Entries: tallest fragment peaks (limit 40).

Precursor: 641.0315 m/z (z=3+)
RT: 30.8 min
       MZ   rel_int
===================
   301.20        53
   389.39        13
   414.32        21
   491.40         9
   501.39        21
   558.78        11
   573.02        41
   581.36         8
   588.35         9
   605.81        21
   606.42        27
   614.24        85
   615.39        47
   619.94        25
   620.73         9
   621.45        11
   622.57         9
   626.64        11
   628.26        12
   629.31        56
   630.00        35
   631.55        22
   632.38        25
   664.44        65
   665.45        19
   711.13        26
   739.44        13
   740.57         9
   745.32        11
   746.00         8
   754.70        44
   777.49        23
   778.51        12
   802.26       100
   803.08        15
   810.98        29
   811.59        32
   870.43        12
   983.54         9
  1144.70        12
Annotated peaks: y6 = 664.44 | b12++ = 629.31 | y3 = 301.20 | b14++ = 754.70 | b11++ = 573.02 | b15++ = 810.98 | b13++ = 711.13 | y7 = 777.49 | y5 = 501.39 | y4 = 414.32 | y6 iso1 = 665.45 | y7++ or b8-H2O++ = 389.39 | b11 = 1144.70 | b10++ = 491.40
Top candidate: KGLAVLVNEGYIYSIPGK - 90%
Elemental formula: C90H145N21O25; Monoisotopic mass: 1920.0720 Da; Precursor error: +0.3 ppm; Intensity explained: 42%; Backbone bonds with an ion: 6 of 17; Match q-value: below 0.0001; Precursor neutral mass: 1920.073 Da; Order not shown by the fragments: K1-G10, P16-K18

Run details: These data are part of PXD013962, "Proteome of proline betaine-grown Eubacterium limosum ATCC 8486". Species of origin: Eubacterium limosum. Sample conditions: strain: ATCC 8486; material: cells; medium: defined medium with 50 mM proline betaine; treatment: growth substrate proline betaine. Protease for the digest: trypsin. Acquisition instrument: Orbitrap Fusion. Fragments were measured at unit resolution, so match them within 0.5 m/z.